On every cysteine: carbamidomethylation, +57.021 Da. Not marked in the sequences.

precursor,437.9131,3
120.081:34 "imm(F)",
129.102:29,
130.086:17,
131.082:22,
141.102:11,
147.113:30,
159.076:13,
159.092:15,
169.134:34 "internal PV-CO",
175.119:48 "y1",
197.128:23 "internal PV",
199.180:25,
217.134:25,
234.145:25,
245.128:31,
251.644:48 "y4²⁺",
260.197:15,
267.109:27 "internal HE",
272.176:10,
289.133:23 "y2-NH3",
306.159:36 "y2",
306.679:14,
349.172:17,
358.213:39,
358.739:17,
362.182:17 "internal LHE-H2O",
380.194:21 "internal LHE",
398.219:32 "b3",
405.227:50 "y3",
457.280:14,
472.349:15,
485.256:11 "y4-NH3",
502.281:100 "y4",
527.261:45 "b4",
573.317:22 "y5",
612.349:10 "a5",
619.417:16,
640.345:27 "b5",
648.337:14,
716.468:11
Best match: FLHELVAPVMR (prob. 0.99)
Modified residues: none; Formula: C61H98N16O14S; Calculated monoisotopic mass: 1310.7169 Da; Observed mass: 1310.717 Da

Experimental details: The digestion used trypsin. MS used: Q Exactive.